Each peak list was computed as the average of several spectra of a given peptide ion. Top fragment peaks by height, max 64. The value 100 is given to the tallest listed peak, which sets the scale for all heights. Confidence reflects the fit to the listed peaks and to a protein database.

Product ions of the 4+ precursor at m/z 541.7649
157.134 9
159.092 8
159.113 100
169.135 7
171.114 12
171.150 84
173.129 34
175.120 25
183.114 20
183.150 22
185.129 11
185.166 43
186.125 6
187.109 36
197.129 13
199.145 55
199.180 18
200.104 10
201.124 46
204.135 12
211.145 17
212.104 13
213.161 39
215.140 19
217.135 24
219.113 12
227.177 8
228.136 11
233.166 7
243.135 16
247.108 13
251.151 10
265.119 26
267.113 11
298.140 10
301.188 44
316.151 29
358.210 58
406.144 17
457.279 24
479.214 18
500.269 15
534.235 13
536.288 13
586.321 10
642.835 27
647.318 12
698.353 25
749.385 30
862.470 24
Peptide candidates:
1. SVEYMAAQGVEHLYEVGPGK: 99%
Modifications: none; Elemental formula: C96H146N24O31S; Matched intensity: 41%; Protein: Malonyl CoA-acyl carrier protein transacylase (fabD, P0AAI9); Residues: 260-279; Species: Escherichia coli
Marked peaks: 159.113 is a2+; 186.125 is y2-H2O+; 187.109 is b2+; 204.135 is y2+; 212.104 is internal-GPG; 298.140 is b3-H2O+; 301.188 is y3+; 316.151 is b3+; 358.210 is y4+; 457.279 is y5+; 479.214 is b4+; 500.269 is y9++; 586.321 is y6+; 642.835 is y12++; 698.353 is y13-NH3++; 749.385 is y7+; 862.470 is y8+

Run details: Organism(s): Escherichia coli. These are HCD spectra.